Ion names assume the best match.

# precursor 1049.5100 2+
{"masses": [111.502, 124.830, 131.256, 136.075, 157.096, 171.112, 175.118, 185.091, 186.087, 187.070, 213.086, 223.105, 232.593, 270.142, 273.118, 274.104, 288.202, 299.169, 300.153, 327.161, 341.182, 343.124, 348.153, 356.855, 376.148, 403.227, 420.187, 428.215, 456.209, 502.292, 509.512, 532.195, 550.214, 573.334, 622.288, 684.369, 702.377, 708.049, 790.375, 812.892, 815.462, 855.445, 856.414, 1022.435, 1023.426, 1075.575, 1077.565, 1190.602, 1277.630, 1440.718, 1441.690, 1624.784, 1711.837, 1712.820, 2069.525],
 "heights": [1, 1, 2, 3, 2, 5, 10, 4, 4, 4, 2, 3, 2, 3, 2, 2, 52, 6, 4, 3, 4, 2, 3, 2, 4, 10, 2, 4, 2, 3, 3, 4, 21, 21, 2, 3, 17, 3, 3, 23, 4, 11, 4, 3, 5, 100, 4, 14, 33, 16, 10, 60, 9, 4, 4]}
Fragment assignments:
136.075 imm Y
157.096 SP-CO internal
171.112 b2
175.118 y1
185.091 SP internal
186.087 GQ internal
213.086 DP internal
273.118 GQS internal
288.202 y2
299.169 b3
300.153 EAV internal
348.153 PSY internal
376.148 DPY internal
403.227 y3
456.209 b5-NH3
502.292 y4
550.214 PSYSD internal
573.334 y5
684.369 y6-H2O
702.377 y6
812.892 y14^2
815.462 y7
856.414 y15^2
1022.435 b10
1075.575 y9
1190.602 y10
1277.630 y11
1440.718 y12
1624.784 y14
1711.837 y15
Putative peptide: IGQSSPSYSDPYLEAVDIR at M+1
Probability correct: 90%
Other possibilities: n/a
Calculated monoisotopic mass: 2096.0062 Da | Bond coverage: 15 of 18 | From protein: Transcriptional enhancer factor TEF-3 (TEAD4, Q15561) | Location: 250-268 | Organism: Homo sapiens | Measured neutral mass: 2097.005 Da (M+1 peak) | Order not shown by the fragments: I1-G2, P6-S7, P11-Y12

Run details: Material from Homo sapiens was analysed. Precursor fragmentation: HCD.